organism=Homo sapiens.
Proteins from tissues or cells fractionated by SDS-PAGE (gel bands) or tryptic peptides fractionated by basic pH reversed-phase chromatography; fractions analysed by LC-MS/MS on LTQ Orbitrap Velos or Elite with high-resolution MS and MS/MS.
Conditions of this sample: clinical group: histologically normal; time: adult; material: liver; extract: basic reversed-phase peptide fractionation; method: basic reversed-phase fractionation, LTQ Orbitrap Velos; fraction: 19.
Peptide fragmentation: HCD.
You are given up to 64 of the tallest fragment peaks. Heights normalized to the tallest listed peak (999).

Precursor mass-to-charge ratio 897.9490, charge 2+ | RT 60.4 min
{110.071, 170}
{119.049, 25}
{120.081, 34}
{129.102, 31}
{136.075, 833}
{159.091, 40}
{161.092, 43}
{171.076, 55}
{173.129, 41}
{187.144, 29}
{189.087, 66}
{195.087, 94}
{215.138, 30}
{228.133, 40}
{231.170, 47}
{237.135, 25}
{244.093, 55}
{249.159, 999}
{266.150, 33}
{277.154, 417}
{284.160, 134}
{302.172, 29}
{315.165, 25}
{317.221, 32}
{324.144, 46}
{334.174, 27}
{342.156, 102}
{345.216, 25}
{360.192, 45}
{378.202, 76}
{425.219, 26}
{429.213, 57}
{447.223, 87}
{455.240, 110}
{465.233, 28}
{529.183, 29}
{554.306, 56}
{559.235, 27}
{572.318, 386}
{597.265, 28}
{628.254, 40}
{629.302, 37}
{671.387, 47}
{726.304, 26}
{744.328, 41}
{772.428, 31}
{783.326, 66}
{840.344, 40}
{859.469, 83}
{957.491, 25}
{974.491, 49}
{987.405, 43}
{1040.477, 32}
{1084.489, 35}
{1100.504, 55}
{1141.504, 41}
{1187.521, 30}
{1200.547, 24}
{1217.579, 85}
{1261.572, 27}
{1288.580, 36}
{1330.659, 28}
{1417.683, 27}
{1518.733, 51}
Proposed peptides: {"YITSLNEDSTVHGFLV": "secure"}
Modified residues: none
Precursor error: -0.1 ppm
Explained intensity: 79%
From protein: C-1-tetrahydrofolate synthase, cytoplasmic (MTHFD1, P11586)
Residues: 84-99
Organism: Homo sapiens
Precursor neutral mass: 1793.883 Da
Order taken from the database: Y1-I2, N6-E7, H12-F14, L15-V16
Peak identities: 231.170 y2, 572.318 y5, 671.387 y6, 772.428 y7, 859.469 y8, 974.491 y9, 1217.579 y11, 1330.659 y12, 1518.733 y14, 277.154 b2, 378.202 b3, 465.233 b4, 1200.547 y11-17, 360.192 b3-18, 447.223 b4-18, 249.159 a2, 161.092 TS-28 internal, 171.076 TS-18 internal, 187.144 IT-28 internal, 189.087 TS internal, 195.087 HG internal, 215.138 IT internal, 228.133 LN internal, 237.135 VH internal, 244.093 NE internal, 284.160 ITS-18 internal, 302.172 ITS internal, 315.165 SLN internal, 342.156 HGF internal, 455.240 HGFL internal, 110.071 H immonium, 120.081 F immonium, 136.075 Y immonium